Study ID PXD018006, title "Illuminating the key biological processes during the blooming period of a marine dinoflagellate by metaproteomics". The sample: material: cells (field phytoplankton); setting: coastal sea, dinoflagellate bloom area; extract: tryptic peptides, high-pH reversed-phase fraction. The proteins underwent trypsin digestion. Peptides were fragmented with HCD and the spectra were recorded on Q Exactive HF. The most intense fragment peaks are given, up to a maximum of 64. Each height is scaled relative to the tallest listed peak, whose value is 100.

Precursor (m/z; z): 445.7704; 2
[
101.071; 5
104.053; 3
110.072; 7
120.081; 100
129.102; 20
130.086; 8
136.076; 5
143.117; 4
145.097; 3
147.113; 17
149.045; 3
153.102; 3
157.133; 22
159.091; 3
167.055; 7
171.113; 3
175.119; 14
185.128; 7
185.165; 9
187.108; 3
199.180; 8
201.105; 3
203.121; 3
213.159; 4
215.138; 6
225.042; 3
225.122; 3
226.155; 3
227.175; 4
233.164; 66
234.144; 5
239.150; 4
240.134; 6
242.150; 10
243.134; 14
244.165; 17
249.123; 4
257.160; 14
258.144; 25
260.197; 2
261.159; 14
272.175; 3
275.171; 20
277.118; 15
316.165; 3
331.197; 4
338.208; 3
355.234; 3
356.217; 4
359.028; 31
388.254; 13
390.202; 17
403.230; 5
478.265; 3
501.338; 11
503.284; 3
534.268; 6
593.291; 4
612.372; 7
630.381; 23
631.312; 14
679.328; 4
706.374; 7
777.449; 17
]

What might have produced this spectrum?
LFELLQK
Confidence: fairly confident
Could also be: n/a

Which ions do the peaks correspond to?
101.071 is imm Q, 120.081 is imm F, 129.102 is y_1-18, 130.086 is y_1-17, 147.113 is y_1, 199.180 is LL-28 internal, 215.138 is EL-28 internal, 225.122 is EL-18 internal, 227.175 is LL internal, 233.164 is a_2, 242.150 is LQ internal, 243.134 is EL internal, 249.123 is FE-28 internal, 257.160 is y_2-18, 258.144 is y_2-17, 261.159 is b_2, 275.171 is y_2, 277.118 is FE internal, 338.208 is ELL-18 internal, 355.234 is LLQ internal, 356.217 is ELL internal, 388.254 is y_3, 390.202 is b_3, 501.338 is y_4, 503.284 is b_4, 612.372 is y_5-18, 630.381 is y_5, 777.449 is y_6

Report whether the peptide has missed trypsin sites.
None were missed.